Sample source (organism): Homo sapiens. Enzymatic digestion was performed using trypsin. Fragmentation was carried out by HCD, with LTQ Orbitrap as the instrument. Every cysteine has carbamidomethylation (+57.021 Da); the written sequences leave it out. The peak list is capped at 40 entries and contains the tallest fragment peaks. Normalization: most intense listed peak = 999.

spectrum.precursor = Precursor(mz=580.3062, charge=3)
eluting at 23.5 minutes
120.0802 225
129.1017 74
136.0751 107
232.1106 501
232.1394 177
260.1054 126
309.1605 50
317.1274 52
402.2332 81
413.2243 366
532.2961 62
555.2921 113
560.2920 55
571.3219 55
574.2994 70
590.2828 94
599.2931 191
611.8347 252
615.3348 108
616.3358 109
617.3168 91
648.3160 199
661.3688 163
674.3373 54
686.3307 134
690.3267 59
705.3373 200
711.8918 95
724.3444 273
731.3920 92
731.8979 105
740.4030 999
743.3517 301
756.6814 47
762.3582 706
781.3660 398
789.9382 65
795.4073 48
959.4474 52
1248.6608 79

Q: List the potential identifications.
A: CVGTVLASRPHTLDGR
Assignment confidence: very strong

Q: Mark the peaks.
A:
740.4030 → y14^2
232.1106 → a2
611.8347 → y11^2
232.1394 → y2
661.3688 → y12^2
260.1054 → b2
555.2921 → y10^2
731.8979 → y14-18^2 M+1
711.8918 → y13^2
731.3920 → y14-18^2
574.2994 → parent-18^3
789.9382 → y15^2
317.1274 → b3
795.4073 → y7

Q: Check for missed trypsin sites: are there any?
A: It has none.

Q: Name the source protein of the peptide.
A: DAZ-associated protein 1 (DAZAP1, Q96EP5), residues 63 to 78.

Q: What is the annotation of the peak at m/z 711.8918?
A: m/z 711.8918, ion y13^2, the last 13 residues (TVLASRPHTLDGR), charge 2+.

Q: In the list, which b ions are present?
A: b2 and b3.